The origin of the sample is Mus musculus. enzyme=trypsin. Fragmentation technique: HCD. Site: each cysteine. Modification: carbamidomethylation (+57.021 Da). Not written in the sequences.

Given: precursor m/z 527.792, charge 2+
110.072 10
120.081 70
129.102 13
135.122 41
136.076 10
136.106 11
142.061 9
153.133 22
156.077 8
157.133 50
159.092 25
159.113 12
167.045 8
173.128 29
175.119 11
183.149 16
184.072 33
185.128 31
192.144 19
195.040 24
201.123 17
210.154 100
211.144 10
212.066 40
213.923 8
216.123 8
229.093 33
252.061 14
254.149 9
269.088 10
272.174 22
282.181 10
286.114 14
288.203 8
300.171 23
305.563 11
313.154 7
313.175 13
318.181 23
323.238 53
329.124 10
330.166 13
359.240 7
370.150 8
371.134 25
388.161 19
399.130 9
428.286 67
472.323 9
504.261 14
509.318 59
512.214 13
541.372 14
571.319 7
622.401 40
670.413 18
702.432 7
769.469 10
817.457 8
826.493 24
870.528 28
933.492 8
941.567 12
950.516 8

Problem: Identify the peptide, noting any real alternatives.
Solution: NNGFIWIGK(+6)
Posterior probability: 99%

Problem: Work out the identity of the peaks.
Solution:
ion	m/z
immonium F	120.081
y1-H2O	135.122
y1-NH3	136.106
y1	153.133
immonium W	159.092
y2-H2O	192.144
y2	210.154
b2-NH3	212.066
b2	229.093
b3-NH3	269.088
b3	286.114
int. GFI	318.181
y3	323.238
int. GFIW	504.261
y4	509.318
y5	622.401
y6	769.469
y7	826.493

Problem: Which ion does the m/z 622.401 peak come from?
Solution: You are looking at y5 at m/z 622.401, which corresponds to the last 5 residues (IWIGK), charge 1+.